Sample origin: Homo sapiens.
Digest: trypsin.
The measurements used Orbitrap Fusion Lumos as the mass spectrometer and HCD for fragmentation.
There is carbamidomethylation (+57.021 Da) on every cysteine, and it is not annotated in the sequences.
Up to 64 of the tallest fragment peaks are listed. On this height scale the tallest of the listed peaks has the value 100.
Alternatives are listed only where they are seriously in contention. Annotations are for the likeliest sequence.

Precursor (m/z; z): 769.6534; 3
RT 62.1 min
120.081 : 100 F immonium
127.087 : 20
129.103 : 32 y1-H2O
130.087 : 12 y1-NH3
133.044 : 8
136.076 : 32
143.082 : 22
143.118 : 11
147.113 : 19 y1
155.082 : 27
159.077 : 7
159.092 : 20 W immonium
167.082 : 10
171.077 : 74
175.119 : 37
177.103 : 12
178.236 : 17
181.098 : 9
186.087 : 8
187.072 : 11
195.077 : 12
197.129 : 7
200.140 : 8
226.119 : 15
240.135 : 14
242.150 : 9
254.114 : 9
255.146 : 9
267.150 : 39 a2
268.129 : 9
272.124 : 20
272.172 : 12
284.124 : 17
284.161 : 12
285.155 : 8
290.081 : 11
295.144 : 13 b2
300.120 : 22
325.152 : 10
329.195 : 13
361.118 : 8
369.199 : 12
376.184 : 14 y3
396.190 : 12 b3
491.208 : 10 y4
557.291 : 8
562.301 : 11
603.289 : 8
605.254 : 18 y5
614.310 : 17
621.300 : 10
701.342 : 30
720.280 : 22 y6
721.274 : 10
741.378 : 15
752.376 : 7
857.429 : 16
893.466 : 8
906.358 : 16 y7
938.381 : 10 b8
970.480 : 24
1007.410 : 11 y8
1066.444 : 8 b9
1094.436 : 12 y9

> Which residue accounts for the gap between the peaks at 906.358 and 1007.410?
The gap is 101.052, which matches threonine (T), residue mass 101.048.

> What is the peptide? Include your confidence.
#1 FFTSHNGM(+15.99)QFSTWDNDNDK [99%]

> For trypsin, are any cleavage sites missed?
None present.

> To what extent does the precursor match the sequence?
Since the calculated m/z is 769.6518, the error works out to +2.1 ppm.

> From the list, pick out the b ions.
b2, b3, b8 and b9.